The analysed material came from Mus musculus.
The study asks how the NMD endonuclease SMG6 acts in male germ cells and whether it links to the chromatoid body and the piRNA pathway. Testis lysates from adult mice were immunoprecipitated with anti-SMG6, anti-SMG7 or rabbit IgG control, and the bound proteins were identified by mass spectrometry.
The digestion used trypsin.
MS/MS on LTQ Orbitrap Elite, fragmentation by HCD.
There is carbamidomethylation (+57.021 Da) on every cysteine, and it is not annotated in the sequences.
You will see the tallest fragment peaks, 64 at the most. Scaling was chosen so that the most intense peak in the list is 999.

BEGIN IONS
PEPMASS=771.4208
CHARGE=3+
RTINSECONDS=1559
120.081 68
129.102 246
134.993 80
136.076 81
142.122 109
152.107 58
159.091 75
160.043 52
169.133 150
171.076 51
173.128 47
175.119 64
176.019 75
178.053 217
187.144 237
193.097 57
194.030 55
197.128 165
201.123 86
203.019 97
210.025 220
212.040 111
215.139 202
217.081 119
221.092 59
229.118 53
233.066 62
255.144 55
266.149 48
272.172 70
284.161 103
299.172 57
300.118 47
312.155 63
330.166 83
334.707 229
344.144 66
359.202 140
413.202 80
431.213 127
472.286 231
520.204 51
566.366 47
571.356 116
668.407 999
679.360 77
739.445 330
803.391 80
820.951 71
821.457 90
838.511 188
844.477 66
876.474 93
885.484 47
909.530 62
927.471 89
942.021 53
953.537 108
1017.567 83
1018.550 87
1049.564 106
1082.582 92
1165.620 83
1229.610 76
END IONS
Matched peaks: y1 +R 175.119, y2 +P 272.172, y3 +S 359.202, y4 +L 472.286, y5 +V 571.356, y6 +P 668.407, y6²⁺ 334.707, y7 +A 739.445, y8 +V 838.511, y9 +D 953.537, y10 +E 1082.582, y11 +M(ox) 1229.610, y12²⁺ +K 679.360, y15²⁺ +GLL 820.951, y19²⁺ 1049.564, b2 +LT 215.139, b4 +SE 431.213, y2-NH3 255.144, y11-CH4SO 1165.620, y16-NH3²⁺ 876.474, y19-CH4SO²⁺ 1017.567, b2-H2O 197.128, b3-H2O 284.161, b4-H2O 413.202, a2 187.144, LS-CO internal 173.128, LS internal 201.123, SE internal 217.081, LQG internal 299.172, SEL-H2O internal 312.155, SEL internal 330.166, EDV internal 344.144, KM(ox)ED internal 520.204, y15²⁺ iso1 821.457
Ranking: {"LTSELQGLLKM(ox)EDVAPVLSPR": "99%"}
Modifications: oxidation on M11
Elemental formula: C101H174N26O33S
Monoisotopic mass: 2311.2457 Da
Cleavages seen: 15 of 20
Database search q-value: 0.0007
Taxon: Mus musculus
Neutral mass: 2311.241 Da
Residues whose order the peaks leave open: L1-T2, S3-E4, L5-Q6, G7-L9